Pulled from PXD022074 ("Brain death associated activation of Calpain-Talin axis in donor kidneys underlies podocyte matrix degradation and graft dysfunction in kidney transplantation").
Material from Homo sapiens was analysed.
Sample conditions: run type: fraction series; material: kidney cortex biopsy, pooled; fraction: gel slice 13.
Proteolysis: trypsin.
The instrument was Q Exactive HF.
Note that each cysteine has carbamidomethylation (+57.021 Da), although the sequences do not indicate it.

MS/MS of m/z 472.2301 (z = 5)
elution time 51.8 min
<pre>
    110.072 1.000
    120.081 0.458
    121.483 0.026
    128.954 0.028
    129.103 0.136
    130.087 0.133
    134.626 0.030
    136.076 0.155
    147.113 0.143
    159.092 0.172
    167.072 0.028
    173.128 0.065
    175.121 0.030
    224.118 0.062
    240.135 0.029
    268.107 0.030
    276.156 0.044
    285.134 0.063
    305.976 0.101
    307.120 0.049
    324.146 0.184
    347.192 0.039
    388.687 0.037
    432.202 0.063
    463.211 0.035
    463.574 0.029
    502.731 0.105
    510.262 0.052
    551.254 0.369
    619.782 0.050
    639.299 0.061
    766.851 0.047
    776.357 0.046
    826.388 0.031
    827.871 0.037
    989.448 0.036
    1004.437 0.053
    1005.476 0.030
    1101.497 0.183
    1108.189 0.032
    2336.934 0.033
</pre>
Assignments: 147.113 = y1+ +K; 276.156 = y2+ +E; 347.192 = y3+ +A; 510.262 = y4+ +Y; 639.299 = y5+ +E; 776.357 = y6+ +H; 388.687 = y6++; 1004.437 = y8+ +PM; 502.731 = y8++; 1101.497 = y9+ +P; 551.254 = y9++; 619.782 = y10++ +H; 766.851 = y12++ +FF; 129.103 = y1-H2O+; 130.087 = y1-NH3+; 285.134 = int. FH; 324.146 = int. WH; 432.202 = int. FFH; 463.211 = int. HPPM; 110.072 = immonium H; 120.081 = immonium F; 136.076 = immonium Y; 159.092 = immonium W
Plausible peptides:
1. LWHTSTVFFHPPMHEYAEK - 99%
Chemical formula: C112H153N27O28S | Backbone bonds with an ion: 10 of 18 | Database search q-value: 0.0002 | Protein match: Alanine--glyoxylate aminotransferase 2, mitochondrial (AGXT2, Q9BYV1) | Residues whose order the peaks leave open: L1-V7, P12-M13